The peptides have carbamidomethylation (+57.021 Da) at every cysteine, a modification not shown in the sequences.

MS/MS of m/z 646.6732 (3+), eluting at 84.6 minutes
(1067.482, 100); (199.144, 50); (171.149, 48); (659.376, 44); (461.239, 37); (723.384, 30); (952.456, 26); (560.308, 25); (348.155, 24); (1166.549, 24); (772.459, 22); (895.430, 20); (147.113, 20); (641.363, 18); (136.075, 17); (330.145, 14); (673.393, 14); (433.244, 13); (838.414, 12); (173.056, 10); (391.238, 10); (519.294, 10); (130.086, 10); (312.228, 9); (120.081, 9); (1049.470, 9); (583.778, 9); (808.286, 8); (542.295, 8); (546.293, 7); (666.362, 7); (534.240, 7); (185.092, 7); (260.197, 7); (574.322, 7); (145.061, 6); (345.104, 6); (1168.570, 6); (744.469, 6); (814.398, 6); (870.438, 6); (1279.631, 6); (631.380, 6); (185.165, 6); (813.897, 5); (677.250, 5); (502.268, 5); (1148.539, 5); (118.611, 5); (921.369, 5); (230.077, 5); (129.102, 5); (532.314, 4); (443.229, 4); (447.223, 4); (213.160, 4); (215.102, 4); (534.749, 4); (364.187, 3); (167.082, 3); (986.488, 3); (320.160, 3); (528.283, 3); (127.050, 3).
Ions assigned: 120.081 Imm-F, 129.102 y1-H2O, 130.086 y1-NH3, 136.075 Imm-Y, 145.061 internal-N[Deamidated]G-CO, 147.113 y1, 167.082 internal-PS-H2O, 171.149 a2, 173.056 internal-N[Deamidated]G, 185.092 internal-PS, 185.165 internal-VL-CO, 199.144 b2, 213.160 internal-VL, 215.102 internal-VN[Deamidated], 230.077 internal-N[Deamidated]GG, 260.197 y2, 312.228 b3, 330.145 internal-PSY-H2O, 345.104 internal-N[Deamidated]GGD, 348.155 internal-PSY, 364.187 internal-SYL, 391.238 y3, 461.239 internal-LPSY, 502.268 y4-NH3, 519.294 y4, 534.240 y10++, 560.308 internal-PSYLV, 583.778 y11++, 631.380 a6, 641.363 b6-H2O, 659.376 b6, 666.362 y5, 723.384 y6, 744.469 a7, 772.459 b7, 813.897 y15++, 814.398 y15++ iso1, 838.414 y7, 870.438 y16++, 895.430 y8, 952.456 y9, 1049.470 y10-H2O, 1067.482 y10, 1148.539 y11-H2O, 1166.549 y11, 1279.631 y12
What it could be:
#1 VVLPSYLVN[Deamidated]GGDGFQMIK | 0.99
PTMs: deamidation on N9
Chemical formula: C89H140N20O26S
Calculated monoisotopic mass: 1936.9968 Da
Matched intensity: 87%
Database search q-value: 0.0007
Measured neutral mass: 1936.998 Da
Order not shown by the fragments: P4-Y6

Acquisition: The sample under study is from Rattus norvegicus. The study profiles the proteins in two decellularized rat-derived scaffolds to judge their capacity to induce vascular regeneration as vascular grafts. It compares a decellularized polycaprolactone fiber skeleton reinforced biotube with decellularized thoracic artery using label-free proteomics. Proteins were cut into peptides with trypsin. Fragmentation: HCD; instrument: Orbitrap Fusion.